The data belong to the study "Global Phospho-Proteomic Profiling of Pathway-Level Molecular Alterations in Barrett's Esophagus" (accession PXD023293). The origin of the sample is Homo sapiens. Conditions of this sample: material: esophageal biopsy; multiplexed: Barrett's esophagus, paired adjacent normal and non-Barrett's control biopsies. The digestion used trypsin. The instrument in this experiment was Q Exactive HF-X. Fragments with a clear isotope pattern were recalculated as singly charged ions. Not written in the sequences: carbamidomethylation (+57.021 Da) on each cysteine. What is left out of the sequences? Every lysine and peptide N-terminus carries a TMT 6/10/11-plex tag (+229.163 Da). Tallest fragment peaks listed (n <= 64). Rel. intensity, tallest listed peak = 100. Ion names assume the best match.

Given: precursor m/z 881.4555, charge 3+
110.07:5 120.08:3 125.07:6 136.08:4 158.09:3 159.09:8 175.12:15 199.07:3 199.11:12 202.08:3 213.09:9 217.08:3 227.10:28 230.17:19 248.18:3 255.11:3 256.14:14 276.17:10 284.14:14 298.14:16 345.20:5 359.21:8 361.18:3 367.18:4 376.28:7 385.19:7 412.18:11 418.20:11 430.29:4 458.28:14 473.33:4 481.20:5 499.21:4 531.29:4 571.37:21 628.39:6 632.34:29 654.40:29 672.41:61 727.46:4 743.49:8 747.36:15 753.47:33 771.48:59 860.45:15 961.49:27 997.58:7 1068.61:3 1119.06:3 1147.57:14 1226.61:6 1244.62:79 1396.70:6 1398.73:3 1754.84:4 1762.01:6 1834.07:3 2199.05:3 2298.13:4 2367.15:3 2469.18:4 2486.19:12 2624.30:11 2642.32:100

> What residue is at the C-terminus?
Arginine, symbol R.

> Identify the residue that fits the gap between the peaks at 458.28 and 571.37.
The two peaks differ by 113.09; this matches leucine or isoleucine (L/I), residue mass 113.08.

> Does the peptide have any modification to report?
Nope.

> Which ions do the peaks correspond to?
158.09 -> y1-NH3; 159.09 -> W immonium; 175.12 -> y1; 199.07 -> internal SE-H2O; 199.11 -> internal PE-CO; 202.08 -> internal NS; 217.08 -> internal SE; 227.10 -> internal PE; 230.17 -> cleaved tag; 256.14 -> internal PW-CO; 284.14 -> internal PW; 298.14 -> internal PEA; 359.21 -> b1; 361.18 -> y3; 367.18 -> internal PWT-H2O; 385.19 -> internal PWT; 412.18 -> internal PEAN; 418.20 -> y4; 430.29 -> a2; 458.28 -> b2; 499.21 -> internal PEANS; 531.29 -> y5; 571.37 -> b3; 632.34 -> y6; 654.40 -> b4-H2O; 672.41 -> b4; 743.49 -> a5; 747.36 -> y7; 753.47 -> b5-H2O; 771.48 -> b5; 860.45 -> y8; 961.49 -> y9; 997.58 -> b7; 1068.61 -> b8; 1147.57 -> y10; 1226.61 -> y11-H2O; 1244.62 -> y11; 1398.73 -> b11

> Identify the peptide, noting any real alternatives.
EVLTVPEANSEPWTLDTLGGER
Chance of being right: 99%

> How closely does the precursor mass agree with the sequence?
The mass error is +0.3 ppm, as the calculated m/z is 881.4552.

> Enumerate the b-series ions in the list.
b1, b2, b3, b4, b5, b7, b8 and b11.

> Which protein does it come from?
Transforming acidic coiled-coil-containing protein 2 (TACC2, O95359), residues 1639 to 1660.